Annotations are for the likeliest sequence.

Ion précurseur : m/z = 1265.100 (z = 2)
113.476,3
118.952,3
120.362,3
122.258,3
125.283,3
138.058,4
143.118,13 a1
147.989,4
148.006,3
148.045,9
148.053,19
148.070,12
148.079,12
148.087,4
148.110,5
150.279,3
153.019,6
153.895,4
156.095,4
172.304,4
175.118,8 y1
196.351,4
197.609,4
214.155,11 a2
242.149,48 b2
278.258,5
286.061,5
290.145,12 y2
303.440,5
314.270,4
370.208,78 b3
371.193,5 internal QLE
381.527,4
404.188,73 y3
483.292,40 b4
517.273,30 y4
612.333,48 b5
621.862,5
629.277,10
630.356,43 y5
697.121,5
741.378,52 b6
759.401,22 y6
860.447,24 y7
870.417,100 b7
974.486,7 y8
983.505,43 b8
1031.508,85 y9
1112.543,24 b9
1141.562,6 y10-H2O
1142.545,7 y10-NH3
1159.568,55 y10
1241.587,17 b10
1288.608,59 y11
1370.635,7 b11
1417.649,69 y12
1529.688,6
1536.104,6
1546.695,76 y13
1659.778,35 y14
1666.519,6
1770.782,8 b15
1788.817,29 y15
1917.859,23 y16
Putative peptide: (cam)-IAQLEEELEEEQGNTELINDR
Match probability: 75%
Precursor neutral mass: 2528.185 Da

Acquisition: The specimen is from Mus musculus. Short-term expanded CD4+ T cells were lysed in n-dodecyl-β-maltoside buffer. Affinity purification was on Strep-Tactin beads with D-biotin elution, then tryptic digestion. Analysis was on an Orbitrap Fusion Lumos using DDA HCD for the spectral library and SWATH-MS for quantification. Sample details: material: CD4+ effector T cells; extract: Strep-Tactin affinity purification of PD-1 complexes. Proteins were cut into peptides with trypsin. The measurements were made on Orbitrap Fusion Lumos. Note that fragments of known charge are reported as if singly charged.